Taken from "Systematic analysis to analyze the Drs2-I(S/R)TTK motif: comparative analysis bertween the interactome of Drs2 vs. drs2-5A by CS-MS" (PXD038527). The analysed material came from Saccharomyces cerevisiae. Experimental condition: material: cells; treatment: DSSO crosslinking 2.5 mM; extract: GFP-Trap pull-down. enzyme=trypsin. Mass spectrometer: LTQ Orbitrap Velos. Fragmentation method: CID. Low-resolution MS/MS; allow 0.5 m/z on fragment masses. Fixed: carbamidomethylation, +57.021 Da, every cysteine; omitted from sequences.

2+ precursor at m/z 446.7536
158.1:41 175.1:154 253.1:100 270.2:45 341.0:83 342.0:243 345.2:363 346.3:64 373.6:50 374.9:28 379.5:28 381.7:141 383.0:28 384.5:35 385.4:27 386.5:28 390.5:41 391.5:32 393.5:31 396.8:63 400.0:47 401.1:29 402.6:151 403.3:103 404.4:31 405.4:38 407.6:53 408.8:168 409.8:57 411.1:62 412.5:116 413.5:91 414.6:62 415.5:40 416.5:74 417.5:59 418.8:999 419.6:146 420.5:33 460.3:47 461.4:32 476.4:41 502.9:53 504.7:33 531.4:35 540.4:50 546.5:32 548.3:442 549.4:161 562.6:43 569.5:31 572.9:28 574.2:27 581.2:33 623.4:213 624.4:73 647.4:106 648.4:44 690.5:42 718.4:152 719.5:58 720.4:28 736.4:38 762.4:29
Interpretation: LRYDVAR, secure
Formula: C39H65N13O11
Theoretical neutral mass: 891.4926 Da
Explained intensity: 35%
Bonds covered: 5 of 6
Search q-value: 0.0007
Protein match: Protein GVP36 (GVP36, P40531)
Taxon: Saccharomyces cerevisiae
Order not shown by the fragments: L1-R2
Assignments:
ion	m/z
y1	175.1
b2-NH3	253.1
b2	270.2
y3	345.2
a3	405.4
y4	460.3
b4	548.3
b4 isotope	549.4
y5	623.4
y5 isotope	624.4
b5	647.4
b5 isotope	648.4
b6	718.4
b6 isotope	719.5
y6-NH3	762.4